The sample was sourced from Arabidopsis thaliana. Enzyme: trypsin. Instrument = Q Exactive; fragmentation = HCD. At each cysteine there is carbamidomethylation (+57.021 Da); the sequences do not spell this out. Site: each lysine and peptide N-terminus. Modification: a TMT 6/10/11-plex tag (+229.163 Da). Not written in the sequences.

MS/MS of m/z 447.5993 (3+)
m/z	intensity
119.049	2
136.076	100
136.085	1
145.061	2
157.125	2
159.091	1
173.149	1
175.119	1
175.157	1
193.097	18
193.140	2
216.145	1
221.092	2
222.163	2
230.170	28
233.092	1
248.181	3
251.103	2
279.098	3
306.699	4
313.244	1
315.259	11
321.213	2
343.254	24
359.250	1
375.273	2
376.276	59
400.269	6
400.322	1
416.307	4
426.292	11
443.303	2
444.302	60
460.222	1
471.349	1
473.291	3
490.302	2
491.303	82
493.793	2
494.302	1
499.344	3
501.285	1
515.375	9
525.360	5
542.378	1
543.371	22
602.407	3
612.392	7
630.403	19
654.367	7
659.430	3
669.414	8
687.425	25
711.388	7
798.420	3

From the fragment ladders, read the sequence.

The precursor, m/z 447.5993 with charge state 3+, has neutral mass 1339.776 Da.

The y series goes from the C-terminus, and its starting value is water plus a proton (19.018):
y1 376.276: +357.258 = K(+229.16)
y2 491.303: +115.027 = D
y3 654.367: +163.064 = Y
y4 711.388: +57.021 = G
y5 798.420: +87.032 = S
What is left from the last y ion to MH+: 542.36 = a gap (residues unknown)

Take a proton (1.007) as the start and read the b series from the N-terminus:
b1 343.254: +342.247 = L/I with the terminal +229.16
b2 444.302: +101.048 = T
b3 543.371: +99.069 = V
b4 630.403: +87.032 = S
b5 687.425: +57.022 = G
From the end of the b ladder to the whole peptide (MH+, less water): 635.35 = a gap (residues unknown)

The peptide matched here is ITVSGYDK; its mass is calculated as 1339.775 Da. Note that the steps do not separate L from I.

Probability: 0.99
Ion assignments:
136.076: imm Y
145.061: internal-SG
193.097: internal-GY-CO
221.092: internal-GY
230.170: tag ion
251.103: internal-YD-CO
279.098: internal-YD
315.259: a1+
343.254: b1+
359.250: y1-NH3+
376.276: y1+
416.307: a2+
426.292: b2-H2O+
444.302: b2+
473.291: y2-H2O+
491.303: y2+
515.375: a3+
525.360: b3-H2O+
543.371: b3+
602.407: a4+
612.392: b4-H2O+
630.403: b4+
654.367: y3+
659.430: a5+
669.414: b5-H2O+
687.425: b5+
711.388: y4+
798.420: y5+